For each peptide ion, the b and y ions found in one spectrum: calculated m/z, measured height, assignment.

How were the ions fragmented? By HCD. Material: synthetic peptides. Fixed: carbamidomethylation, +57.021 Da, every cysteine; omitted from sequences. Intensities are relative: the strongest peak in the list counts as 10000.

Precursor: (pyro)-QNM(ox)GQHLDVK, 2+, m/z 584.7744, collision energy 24
147.113,1700 (y1)
246.181,10000 (y2)
361.208,1300 (y3)
373.118,900 (b3)
430.139,300 (b4)
462.187,100 (b8++)
472.237,400 (y8++)
474.292,900 (y4)
558.198,400 (b5)
611.351,1600 (y5)
695.257,800 (b6)
739.410,200 (y6)
796.431,700 (y7)
808.341,900 (b7)
923.368,8799 (b8)
1022.436,1801 (b9)

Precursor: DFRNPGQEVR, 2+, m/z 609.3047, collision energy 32
175.119,870 (y1)
274.187,2391 (y2)
419.204,435 (b3)
533.247,435 (b4)
551.791,10000 (y9++)
588.310,217 (y5)
685.363,1305 (y6)
799.406,652 (y7)
944.422,1087 (b8)
1043.490,217 (b9)

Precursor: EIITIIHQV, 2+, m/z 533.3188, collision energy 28
118.086,800 (y1)
243.134,4600 (b2)
246.145,900 (y2)
305.190,200 (y5++)
355.713,400 (y6++)
356.218,600 (b3)
383.204,5000 (y3)
412.255,600 (y7++)
457.266,400 (b4)
496.288,4299 (y4)
609.372,4199 (y5)
710.420,10000 (y6)
823.504,5898 (y7)
948.551,200 (b8)

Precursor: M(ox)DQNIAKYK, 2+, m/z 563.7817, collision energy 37
147.113,10000 (y1)
263.070,2900 (b2)
310.176,10000 (y2)
391.128,2000 (b3)
438.271,4199 (y3)
490.264,1000 (y8++)
505.171,2200 (b4)
509.308,4700 (y4)
618.255,1500 (b5)
622.392,1600 (y5)
736.435,3000 (y6)
864.494,1000 (y7)
979.521,1600 (y8)

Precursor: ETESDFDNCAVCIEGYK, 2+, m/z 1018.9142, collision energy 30
147.113,2300 (y1)
231.098,1801 (b2)
310.176,1200 (y2)
360.140,700 (b3)
367.198,5698 (y3)
496.240,5498 (y4)
562.199,900 (b5)
609.324,3000 (y5)
709.268,100 (b6)
769.355,10000 (y6)
824.294,200 (b7)
868.423,3701 (y7)
938.337,200 (b8)
939.460,3799 (y8)
1099.491,2600 (y9)
1213.534,2500 (y10)
1328.561,2600 (y11)
1475.629,1200 (y12)
1590.656,500 (y13)
1677.688,400 (y14)

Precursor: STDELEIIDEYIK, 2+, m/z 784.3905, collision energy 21
147.113,1600 (y1)
189.087,1400 (b2)
260.197,800 (y2)
304.114,1200 (b3)
423.260,900 (y3)
433.157,3501 (b4)
546.241,3701 (b5)
552.303,1000 (y4)
568.316,200 (y9++)
667.330,4900 (y5)
675.283,3799 (b6)
690.351,600 (y11++)
740.875,300 (y12++)
780.414,7798 (y6)
788.367,3301 (b7)
893.498,6699 (y7)
901.451,1500 (b8)
1016.478,300 (b9)
1022.540,10000 (y8)
1135.625,3701 (y9)
1145.521,500 (b10)
1264.667,900 (y10)
1308.584,500 (b11)
1379.694,1899 (y11)
1421.668,600 (b12)

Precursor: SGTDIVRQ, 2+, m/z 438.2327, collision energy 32
145.061,2400 (b2)
147.076,1000 (y1)
246.108,800 (b3)
258.169,200 (y4++)
303.178,3101 (y2)
361.135,1300 (b4)
365.198,200 (b7++)
366.206,100 (y6++)
402.246,8701 (y3)
474.219,200 (b5)
515.330,7900 (y4)
630.357,10000 (y5)
729.389,400 (b7)
731.405,2600 (y6)
788.426,1500 (y7)

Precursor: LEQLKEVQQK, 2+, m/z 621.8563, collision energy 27
147.113,6602 (y1)
243.134,700 (b2)
275.171,5498 (y2)
403.230,4700 (y3)
420.745,900 (b7++)
502.298,7900 (y4)
548.803,1200 (b9++)
565.314,800 (y9++)
612.372,3899 (b5)
631.341,8599 (y5)
741.414,8501 (b6)
840.483,8999 (b7)
968.541,10000 (b8)
1096.600,5298 (b9)

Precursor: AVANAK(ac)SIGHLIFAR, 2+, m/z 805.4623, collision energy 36
171.113,4299 (b2)
175.119,2300 (y1)
242.150,2800 (b3)
246.156,1200 (y2)
356.193,2600 (b4)
393.224,2800 (y3)
399.229,200 (b8++)
427.230,1899 (b5)
506.309,1899 (y4)
592.351,800 (y10++)
597.336,600 (b6)
619.393,2100 (y5)
627.870,500 (y11++)
720.410,300 (y13++)
756.452,2600 (y6)
813.473,7798 (y7)
926.557,3201 (y8)
991.532,600 (b10)
1013.589,10000 (y9)
1183.695,4399 (y10)
1254.732,2400 (y11)
1368.775,1300 (y12)
1439.812,1200 (y13)

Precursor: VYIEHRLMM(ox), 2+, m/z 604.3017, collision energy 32
166.053,9399 (y1)
263.139,9600 (b2)
297.094,1500 (y2)
352.173,1899 (y5++)
416.694,700 (y6++)
456.259,700 (b7++)
473.236,3601 (y7++)
505.266,600 (b4)
554.768,4299 (y8++)
566.279,1801 (y4)
703.338,6899 (y5)
798.426,1000 (b6)
832.380,9902 (y6)
945.464,10000 (y7)
1108.528,1700 (y8)